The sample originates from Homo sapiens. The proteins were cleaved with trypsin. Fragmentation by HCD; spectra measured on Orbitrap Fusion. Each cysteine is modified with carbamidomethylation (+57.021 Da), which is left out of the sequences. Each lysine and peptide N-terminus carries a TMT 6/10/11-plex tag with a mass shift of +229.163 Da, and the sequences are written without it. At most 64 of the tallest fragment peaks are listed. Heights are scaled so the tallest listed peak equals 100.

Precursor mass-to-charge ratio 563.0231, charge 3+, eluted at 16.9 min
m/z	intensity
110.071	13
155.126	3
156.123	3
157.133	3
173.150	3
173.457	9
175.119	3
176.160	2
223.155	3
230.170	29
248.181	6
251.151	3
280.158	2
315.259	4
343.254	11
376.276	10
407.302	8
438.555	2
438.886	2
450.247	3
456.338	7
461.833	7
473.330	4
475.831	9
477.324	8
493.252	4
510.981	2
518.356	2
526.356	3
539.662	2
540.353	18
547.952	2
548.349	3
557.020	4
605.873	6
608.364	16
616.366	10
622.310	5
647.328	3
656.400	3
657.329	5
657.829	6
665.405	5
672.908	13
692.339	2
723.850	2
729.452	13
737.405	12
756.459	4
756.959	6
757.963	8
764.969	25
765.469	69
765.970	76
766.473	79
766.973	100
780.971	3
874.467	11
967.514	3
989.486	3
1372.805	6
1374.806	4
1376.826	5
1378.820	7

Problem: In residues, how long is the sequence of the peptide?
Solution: 8 residues long.

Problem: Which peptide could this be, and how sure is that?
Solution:
  LIKHEMTK	99%

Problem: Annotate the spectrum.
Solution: 376.276 -> y1, 477.324 -> y2, 608.364 -> y3, 737.405 -> y4, 874.467 -> y5, 616.366 -> y6++, 672.908 -> y7++, 343.254 -> b1, 456.338 -> b2, 407.302 -> b3++, 475.831 -> b4++, 540.353 -> b5++, 605.873 -> b6++, 656.400 -> b7++, 315.259 -> a1, 557.020 -> precursor-H2O+++, 110.071 -> Imm-H, 230.170 -> tag ion

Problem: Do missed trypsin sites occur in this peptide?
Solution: Uncut after K3; total 1.